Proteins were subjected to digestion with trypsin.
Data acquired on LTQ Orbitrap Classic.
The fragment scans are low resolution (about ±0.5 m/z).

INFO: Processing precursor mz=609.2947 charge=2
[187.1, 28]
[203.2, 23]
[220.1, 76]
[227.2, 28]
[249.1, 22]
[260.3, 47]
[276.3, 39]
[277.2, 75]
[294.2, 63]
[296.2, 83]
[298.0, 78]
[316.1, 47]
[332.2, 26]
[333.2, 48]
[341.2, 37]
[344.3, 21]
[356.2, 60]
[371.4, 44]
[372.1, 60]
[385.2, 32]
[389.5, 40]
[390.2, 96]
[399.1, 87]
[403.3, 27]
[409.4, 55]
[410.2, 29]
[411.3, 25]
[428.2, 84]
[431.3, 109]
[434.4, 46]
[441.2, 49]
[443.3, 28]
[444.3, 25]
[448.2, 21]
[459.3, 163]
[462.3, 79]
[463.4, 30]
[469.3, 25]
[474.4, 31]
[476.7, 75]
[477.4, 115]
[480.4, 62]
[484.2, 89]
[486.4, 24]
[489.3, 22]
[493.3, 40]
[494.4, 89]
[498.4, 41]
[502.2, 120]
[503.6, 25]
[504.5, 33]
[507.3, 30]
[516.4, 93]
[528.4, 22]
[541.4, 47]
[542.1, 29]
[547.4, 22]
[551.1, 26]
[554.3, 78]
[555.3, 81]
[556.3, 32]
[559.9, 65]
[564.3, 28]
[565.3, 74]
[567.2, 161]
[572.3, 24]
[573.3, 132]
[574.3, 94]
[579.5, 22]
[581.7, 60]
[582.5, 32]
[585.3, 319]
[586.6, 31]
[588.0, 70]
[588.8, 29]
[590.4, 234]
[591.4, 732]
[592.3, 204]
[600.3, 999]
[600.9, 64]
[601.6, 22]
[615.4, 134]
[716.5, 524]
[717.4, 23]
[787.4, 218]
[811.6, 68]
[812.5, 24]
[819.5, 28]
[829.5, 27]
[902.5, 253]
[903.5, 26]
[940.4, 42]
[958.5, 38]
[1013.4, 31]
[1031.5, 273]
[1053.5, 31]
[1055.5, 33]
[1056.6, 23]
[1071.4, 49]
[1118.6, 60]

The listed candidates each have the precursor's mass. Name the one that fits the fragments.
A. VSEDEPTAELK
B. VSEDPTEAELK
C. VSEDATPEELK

The answer is VSEDATPEELK, option C. Matched ions (b and y): 14 for A, 15 for B and 17 for C.

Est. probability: 90%
Matched peaks:
* 187.1 = b2+
* 260.3 = y2+
* 316.1 = b3+
* 403.3 = a4+
* 431.3 = b4+
* 484.2 = b5-H2O+
* 502.2 = b5+
* 516.4 = y9++
* 585.3 = b6-H2O+
* 600.3 = p-H2O++
* 615.4 = y5+
* 716.5 = y6+
* 717.4 = y6+ isotope
* 787.4 = y7+
* 829.5 = b8+
* 902.5 = y8+
* 903.5 = y8+ isotope
* 940.4 = b9-H2O+
* 958.5 = b9+
* 1031.5 = y9+
* 1053.5 = b10-H2O+
* 1071.4 = b10+
* 1118.6 = y10+